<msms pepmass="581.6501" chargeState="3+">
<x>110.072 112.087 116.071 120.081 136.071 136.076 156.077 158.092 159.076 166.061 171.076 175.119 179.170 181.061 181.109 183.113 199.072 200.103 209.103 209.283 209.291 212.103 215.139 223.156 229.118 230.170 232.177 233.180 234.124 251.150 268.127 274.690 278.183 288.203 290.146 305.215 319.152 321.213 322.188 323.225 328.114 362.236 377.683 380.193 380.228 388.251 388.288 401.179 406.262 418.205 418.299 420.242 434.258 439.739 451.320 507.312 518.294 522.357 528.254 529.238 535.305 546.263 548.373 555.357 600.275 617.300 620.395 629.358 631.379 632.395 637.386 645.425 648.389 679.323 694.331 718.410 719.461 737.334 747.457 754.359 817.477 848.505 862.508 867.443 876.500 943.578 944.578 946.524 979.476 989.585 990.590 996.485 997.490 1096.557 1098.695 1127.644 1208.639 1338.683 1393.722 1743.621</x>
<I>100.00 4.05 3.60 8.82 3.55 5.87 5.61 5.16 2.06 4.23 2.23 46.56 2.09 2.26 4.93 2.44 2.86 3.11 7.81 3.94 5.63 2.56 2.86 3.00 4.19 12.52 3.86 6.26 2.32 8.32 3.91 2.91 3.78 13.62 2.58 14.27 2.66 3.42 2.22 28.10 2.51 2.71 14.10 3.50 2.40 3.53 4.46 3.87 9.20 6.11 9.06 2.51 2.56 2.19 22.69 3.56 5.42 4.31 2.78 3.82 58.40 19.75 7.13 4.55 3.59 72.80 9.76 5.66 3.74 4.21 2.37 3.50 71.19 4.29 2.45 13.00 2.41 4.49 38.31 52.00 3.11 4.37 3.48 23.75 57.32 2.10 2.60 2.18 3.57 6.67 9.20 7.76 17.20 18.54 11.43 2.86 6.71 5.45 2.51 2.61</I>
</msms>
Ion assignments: y1 = 175.119, y2 = 290.146, y3 = 418.205, y4 = 546.263, y5 = 617.300, y6 = 754.359, y6²⁺ = 377.683, y7 = 867.443, y8 = 996.485, y10 = 1208.639, b1 = 406.262, b2 = 535.305, b3 = 648.389, b4 = 747.457, b5 = 876.500, b6 = 989.585, y1-NH3 = 158.092, y3-NH3 = 401.179, y4-H2O = 528.254, y4-NH3 = 529.238, y5-NH3 = 600.275, y6-NH3 = 737.334, a2 = 507.312, a3 = 620.395, a4 = 719.461, a5 = 848.505, HA-CO internal = 181.109, AQ internal = 200.103, HA internal = 209.103, LH-CO internal = 223.156, VE internal = 229.118, LH internal = 251.150, LHA internal = 322.188, ELH internal = 380.193, H immonium = 110.072, R-NH3 immonium = 112.087, cleaved tag = 305.215
Sequences that fit:
1) [+304.2071]-TEIVELHAQQDR - 0.99
Modified residues: a TMTpro tag on the N-terminus; Chemical formula: C68[13C]7H124N20[15N]2O25; Monoisotopic mass: 1741.9284 Da; Error: +0.1 ppm; Explained intensity: 67%; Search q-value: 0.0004; Source protein: Mitochondrial calcium uniporter regulator 1 (MCUR1, A0A9F2QZY2); Protein positions: 268-279; Protein's organism: Python bivittatus; Neutral mass: 1741.928 Da; Order taken from the database: none

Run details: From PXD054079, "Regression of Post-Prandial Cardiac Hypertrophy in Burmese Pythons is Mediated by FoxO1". The specimen is from Python bivittatus. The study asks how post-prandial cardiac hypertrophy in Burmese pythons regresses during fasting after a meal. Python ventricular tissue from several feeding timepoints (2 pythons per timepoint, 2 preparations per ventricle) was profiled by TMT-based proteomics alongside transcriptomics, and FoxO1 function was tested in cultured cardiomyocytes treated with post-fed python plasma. Conditions of this sample: material: heart ventricle tissue; mixed: pooled feeding timepoints (TMT multiplex). Peptides were produced with trypsin as the protease. Instrument: Q Exactive HF-X. Processing: isotope clusters collapsed and converted to charge 1; other peaks left as measured.